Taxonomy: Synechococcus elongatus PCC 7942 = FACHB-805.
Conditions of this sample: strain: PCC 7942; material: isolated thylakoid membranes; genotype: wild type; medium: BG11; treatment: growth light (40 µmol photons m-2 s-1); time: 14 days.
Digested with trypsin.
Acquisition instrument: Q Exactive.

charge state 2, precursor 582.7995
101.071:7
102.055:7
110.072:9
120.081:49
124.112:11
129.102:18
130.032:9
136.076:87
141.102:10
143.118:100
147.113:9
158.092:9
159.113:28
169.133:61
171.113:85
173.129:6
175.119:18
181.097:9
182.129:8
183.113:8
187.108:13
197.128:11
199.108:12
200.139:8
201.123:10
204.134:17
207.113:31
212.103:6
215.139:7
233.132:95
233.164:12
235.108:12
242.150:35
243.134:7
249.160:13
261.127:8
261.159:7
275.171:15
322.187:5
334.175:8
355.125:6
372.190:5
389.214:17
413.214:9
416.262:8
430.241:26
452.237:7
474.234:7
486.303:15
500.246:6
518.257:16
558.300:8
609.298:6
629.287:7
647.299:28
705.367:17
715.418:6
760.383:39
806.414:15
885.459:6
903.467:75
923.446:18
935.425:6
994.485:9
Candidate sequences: {"GLAYLEENAGK": "99%"}
Formula: C51H81N13O18
Monoisotopic mass: 1163.5823 Da
Intensity explained: 47%
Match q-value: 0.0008
Protein match: Phosphate-binding protein (Synpcc7942_2444, Q31KE5)
Position in protein: 221-231
Measured neutral mass: 1163.584 Da
Stretches of unproven order: G1-L2
Fragment ions:
y1+	147.113
y2+	204.134
y3+	275.171
y4+	389.214
y5+	518.257
y6+	647.299
y7+	760.383
y8+	923.446
y9+	994.485
b2+	171.113
b3+	242.150
y1-H2O+	129.102
y2-NH3+	187.108
y4-NH3+	372.190
y5-H2O+	500.246
y6-H2O+	629.287
a2+	143.118
int(AY-CO)	207.113
int(LE-CO)	215.139
int(AY)	235.108
int(LE)	243.134
E immonium	102.055
Y immonium	136.076